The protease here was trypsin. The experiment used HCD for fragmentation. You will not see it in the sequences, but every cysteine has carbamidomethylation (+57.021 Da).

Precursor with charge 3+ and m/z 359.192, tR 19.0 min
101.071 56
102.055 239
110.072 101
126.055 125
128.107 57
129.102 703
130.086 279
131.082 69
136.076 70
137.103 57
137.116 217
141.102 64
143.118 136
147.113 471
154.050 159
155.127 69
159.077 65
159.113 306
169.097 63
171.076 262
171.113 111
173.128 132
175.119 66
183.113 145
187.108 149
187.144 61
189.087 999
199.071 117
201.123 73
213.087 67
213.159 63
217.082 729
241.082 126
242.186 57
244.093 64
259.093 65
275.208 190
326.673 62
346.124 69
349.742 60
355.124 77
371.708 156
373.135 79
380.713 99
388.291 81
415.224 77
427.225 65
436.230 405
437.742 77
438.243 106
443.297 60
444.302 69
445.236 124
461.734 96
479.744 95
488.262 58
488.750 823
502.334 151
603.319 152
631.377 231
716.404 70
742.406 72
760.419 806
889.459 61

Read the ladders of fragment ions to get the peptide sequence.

Charge 3+ and m/z 359.192 put the neutral mass of the precursor at 1074.554 Da.

We read the y series from the C-terminus, starting from water plus a proton (19.018):
y1 147.113: +128.095 = K
y2 275.208: +128.095 = K
y3 388.291: +113.083 = L/I
y4 502.334: +114.043 = N
y5 631.377: +129.043 = E
y6 760.419: +129.042 = E
y7 889.459: +129.040 = E
The last y ion falls 186.10 short of MH+, which corresponds to a mass that would fit S + V

Sequence with mass gaps: [gap 186.10]EEENLKK. Mass does not tell L from I, so L stands for either.

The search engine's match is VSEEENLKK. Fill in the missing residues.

The gap of 186.10 is VS, calculated 186.100.
Calculated mass 1074.556 Da; observed 1074.554 Da.

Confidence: 99%
Marked peaks: internal-SE-CO 189.087 | y8 2+ 488.750 | y6 760.419 | internal-SE 217.082 | y1-H2O 129.102 | y1 147.113 | y7-H2O 2+ 436.230 | a2 159.113 | y1-NH3 130.086 | imm(E) 102.055 | y5 631.377 | y2 275.208 | y6-H2O 2+ 371.708 | y4 502.334 | b2 187.108 | internal-EE-H2O 241.082 | y7 2+ 445.236 | internal-SE-H2O 199.071 | y6 2+ 380.713 | y8-H2O 2+ 479.744 | y3 388.291 | internal-EEN 373.135 | internal-EEN-H2O 355.124 | y6-H2O 742.406 | internal-SEE 346.124 | internal-EE 259.093 | internal-EN 244.093 | b2-H2O 169.097 | y7 889.459 | internal-LK 242.186